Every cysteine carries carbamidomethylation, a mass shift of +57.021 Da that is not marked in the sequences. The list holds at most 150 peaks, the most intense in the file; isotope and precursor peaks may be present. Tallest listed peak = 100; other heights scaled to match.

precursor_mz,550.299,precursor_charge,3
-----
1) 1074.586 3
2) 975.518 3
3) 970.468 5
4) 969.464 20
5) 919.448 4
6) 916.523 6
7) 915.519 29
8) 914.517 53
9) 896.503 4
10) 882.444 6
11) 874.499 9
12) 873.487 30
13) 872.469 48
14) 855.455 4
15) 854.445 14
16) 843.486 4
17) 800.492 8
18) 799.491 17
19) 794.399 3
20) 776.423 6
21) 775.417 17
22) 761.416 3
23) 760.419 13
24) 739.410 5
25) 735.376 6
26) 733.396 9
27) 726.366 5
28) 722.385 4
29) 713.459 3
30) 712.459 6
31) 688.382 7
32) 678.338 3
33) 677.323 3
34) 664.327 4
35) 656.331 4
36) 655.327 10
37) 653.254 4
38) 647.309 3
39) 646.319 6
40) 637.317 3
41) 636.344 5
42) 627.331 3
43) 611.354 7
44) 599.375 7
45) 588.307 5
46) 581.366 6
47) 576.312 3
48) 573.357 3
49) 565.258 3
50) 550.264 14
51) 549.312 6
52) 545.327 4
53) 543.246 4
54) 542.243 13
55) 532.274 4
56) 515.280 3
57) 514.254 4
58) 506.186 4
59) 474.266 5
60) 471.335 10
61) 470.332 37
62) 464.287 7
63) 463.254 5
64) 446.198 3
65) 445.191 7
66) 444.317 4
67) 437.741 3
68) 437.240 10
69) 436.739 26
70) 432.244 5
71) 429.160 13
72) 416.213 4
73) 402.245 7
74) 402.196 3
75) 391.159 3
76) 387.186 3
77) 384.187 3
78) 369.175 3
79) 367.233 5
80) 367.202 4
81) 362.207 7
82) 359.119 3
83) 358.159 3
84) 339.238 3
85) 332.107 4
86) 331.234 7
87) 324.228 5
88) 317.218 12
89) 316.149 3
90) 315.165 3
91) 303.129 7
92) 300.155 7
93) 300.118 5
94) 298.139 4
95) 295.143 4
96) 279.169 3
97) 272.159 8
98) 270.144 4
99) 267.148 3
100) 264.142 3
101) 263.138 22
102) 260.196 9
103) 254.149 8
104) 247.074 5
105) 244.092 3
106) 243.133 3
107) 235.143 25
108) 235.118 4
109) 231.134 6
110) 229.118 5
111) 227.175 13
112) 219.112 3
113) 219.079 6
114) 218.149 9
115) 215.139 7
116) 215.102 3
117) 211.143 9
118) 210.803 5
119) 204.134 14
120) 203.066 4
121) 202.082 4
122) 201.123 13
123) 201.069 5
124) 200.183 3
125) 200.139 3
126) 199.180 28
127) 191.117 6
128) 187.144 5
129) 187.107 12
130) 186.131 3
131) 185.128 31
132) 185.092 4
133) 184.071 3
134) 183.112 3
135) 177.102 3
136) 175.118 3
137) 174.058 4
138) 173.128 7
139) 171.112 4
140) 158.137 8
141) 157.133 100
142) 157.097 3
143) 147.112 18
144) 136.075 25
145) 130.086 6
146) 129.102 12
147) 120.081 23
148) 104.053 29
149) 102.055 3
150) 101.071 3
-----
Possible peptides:
1. VYVTSNLPSDEILAK: very strong, 99%
Mods: none
Cleavages seen: 12 of 14
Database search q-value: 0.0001
Neutral mass: 1647.875 Da
Residues the ladder does not order: V1-Y2, S5-N6
What each peak is:
147.112  y1
218.149  y2
331.234  y3
444.317  y4
573.357  y5
688.382  y6
775.417  y7
872.469  y8
436.739  y8(2+)
263.138  b2
362.207  b3
463.254  b4
664.327  b6
129.102  y1-H2O
130.086  y1-NH3
200.139  y2-H2O
201.123  y2-NH3
532.274  b5-H2O
646.319  b6-H2O
235.143  a2
300.118  internal PSD
303.129  internal TSN
315.165  internal SNL
332.107  internal SDE
358.159  internal DEI
402.196  internal VTSN
416.213  internal TSNL
429.160  internal PSDE
445.191  internal SDEI
542.243  internal PSDEI
655.327  internal PSDEIL
102.055  Imm-E
136.075  Imm-Y
264.142  b2 M+1
437.240  y8(2+) M+1
437.741  y8(2+) M+2
446.198  internal SDEI M+1
543.246  internal PSDEI M+1
656.331  internal PSDEIL M+1
776.423  y7 M+1
Another precursor seems to contribute: MDDQFFLGK/2 at m/z 550.76, with y2 204.134, b2 247.074, y3 317.218, y4 464.287, y5 611.354, y6 739.410, y8 969.464

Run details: Origin (species): Actinia fragacea. Sample details: material: nematocysts; extract: SDT buffer protein extract, trypsin digest. Proteins were cut into peptides with trypsin. MS instrument: Q Exactive HF.